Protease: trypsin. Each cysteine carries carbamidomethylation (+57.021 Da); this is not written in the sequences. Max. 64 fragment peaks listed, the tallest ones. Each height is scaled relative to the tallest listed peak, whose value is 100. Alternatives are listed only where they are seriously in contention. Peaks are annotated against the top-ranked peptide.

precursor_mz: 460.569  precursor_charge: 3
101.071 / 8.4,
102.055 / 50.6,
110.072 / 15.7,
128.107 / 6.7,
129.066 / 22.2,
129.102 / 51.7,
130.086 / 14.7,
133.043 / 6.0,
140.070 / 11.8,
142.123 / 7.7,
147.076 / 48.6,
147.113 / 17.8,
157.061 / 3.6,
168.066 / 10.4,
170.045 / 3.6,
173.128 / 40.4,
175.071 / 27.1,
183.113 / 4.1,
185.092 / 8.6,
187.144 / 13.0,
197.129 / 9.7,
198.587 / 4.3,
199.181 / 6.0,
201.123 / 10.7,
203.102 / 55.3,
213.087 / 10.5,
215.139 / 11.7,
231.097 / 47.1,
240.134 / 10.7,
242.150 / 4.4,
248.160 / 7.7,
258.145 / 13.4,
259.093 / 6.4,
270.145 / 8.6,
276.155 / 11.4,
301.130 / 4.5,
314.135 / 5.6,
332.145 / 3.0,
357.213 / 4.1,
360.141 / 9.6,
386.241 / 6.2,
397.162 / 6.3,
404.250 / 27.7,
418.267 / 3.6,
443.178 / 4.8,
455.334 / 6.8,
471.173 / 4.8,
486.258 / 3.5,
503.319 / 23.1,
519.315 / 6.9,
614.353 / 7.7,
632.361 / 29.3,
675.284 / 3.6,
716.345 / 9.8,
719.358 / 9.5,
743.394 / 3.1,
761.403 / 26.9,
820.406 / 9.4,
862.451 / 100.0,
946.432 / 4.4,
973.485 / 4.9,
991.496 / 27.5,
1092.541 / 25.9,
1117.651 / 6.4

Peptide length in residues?
12 residues long.

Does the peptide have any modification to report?
No, nothing to report.

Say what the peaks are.
y1 147.11 | y2 276.16 | y3 404.25 | y4 503.32 | y5 632.36 | y6 761.40 | y7 862.45 | y8 991.50 | y9 1092.54 | b2 175.07 | y1-H2O 129.10 | y1-NH3 130.09 | y2-H2O 258.15 | y3-H2O 386.24 | y5-H2O 614.35 | y6-H2O 743.39 | y8-H2O 973.49 | b2-H2O 157.06 | b3-H2O 270.15 | a2 147.08 | internal SI-CO 173.13 | internal SI-H2O 183.11 | internal IT-CO 187.14 | internal IT-H2O 197.13 | internal SI 201.12 | internal TE-CO 203.10 | internal TE-H2O 213.09 | internal IT 215.14 | internal TE 231.10 | internal EE 259.09 | internal TET-H2O 314.14 | internal TET 332.15 | internal EVK 357.21 | internal ETE 360.14 | internal EEVK 486.26 | imm. E 102.06

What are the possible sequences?
SSITETEEVKEK
Reliability: 99%
Runners-up: none found

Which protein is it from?
Uncharacterized protein (A0A5K4EAW1), residues 123 to 134 (other genes whose proteins hold it: 1).

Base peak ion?
m/z 862.451 is assigned as y7, that is, the last 7 residues (TEEVKEK), charge 1+.

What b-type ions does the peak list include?
b2.

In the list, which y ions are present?
y1, y2, y3, y4, y5, y6, y7, y8 and y9.